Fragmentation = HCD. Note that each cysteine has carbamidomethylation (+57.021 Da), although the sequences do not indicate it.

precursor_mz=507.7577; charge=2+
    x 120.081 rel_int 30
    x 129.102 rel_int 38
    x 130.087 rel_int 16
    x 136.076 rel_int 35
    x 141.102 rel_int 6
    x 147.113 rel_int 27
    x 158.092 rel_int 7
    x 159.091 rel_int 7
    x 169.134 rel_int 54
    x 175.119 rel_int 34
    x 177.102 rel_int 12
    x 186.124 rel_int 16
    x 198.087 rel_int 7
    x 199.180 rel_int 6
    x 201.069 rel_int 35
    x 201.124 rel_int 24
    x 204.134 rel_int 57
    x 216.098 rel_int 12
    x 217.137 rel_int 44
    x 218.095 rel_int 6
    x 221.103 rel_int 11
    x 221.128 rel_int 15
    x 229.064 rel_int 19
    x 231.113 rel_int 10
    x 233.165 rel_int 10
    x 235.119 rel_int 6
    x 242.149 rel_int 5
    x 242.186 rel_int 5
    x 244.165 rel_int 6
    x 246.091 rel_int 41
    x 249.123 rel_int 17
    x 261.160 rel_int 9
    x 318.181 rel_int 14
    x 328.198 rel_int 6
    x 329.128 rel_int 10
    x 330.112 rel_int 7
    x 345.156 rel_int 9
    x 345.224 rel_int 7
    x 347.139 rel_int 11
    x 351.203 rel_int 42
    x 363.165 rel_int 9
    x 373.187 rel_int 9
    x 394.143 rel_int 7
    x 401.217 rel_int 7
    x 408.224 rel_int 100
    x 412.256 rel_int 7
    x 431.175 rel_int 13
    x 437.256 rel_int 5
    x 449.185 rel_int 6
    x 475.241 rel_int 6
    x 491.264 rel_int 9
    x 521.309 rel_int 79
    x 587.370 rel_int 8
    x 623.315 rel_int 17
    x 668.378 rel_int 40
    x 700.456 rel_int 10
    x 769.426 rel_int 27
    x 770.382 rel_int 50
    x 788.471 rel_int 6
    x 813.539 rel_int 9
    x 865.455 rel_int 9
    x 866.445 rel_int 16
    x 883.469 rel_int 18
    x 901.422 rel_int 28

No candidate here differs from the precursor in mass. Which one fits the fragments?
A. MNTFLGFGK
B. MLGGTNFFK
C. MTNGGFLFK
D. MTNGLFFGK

Which one? A, MNTFLGFGK.

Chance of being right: 0.99
Peak annotations: y(1) +K 147.113, y(2) +G 204.134, y(3) +F 351.203, y(4) +G 408.224, y(5) +L 521.309, y(5)^2 261.160, y(6) +F 668.378, y(7) +T 769.426, y(8) +N 883.469, b(2) +MN 246.091, b(3) +T 347.139, y(1)-18 129.102, y(1)-17 130.087, y(2)-18 186.124, y(8)-18 865.455, y(8)-17 866.445, b(2)-17 229.064, b(3)-18 329.128, b(3)-17 330.112, a(2) 218.095, int. NT-18 198.087, int. NT 216.098, int. TF-28 221.128, int. TF-18 231.113, int. TF 249.123, int. FLG 318.181, int. NTF-18 345.156, int. NTF 363.165, F immonium 120.081